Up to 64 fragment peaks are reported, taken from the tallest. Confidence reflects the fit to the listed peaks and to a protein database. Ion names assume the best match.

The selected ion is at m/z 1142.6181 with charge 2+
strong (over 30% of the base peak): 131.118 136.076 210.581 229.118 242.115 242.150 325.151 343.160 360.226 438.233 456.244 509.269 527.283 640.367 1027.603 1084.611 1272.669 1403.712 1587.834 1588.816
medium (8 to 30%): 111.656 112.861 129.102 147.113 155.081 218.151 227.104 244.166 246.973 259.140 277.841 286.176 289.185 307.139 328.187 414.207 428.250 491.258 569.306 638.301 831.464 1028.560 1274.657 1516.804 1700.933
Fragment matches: 129.102 (y1-H2O); 147.113 (y1); 218.151 (y2); 242.115 (PGS internal); 242.150 (b2); 286.176 (TIA internal); 289.185 (y3); 343.160 (PGST internal); 360.226 (y4); 456.244 (PGSTI internal); 527.283 (PGSTIA internal); 831.464 (y9); 1027.603 (y11); 1084.611 (y12); 1272.669 (y14); 1403.712 (y15); 1516.804 (y16); 1587.834 (y17); 1700.933 (y18)
Peptide candidates:
1) LQPGSTIAIMGMGPVGLMAVAAAK 99%
Modifications: none | Chemical formula: C100H174N26O28S3 | Error: +2.8 ppm | Intensity explained: 52% | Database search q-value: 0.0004 | Protein match: Sorbitol dehydrogenase (gutB, Q06004)

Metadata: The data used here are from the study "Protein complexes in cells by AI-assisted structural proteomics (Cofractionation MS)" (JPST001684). Organism of origin: Bacillus subtilis subsp. subtilis str. 168. Sample details: strain: 168. The digestion used trypsin. For these measurements the instrument was Q Exactive.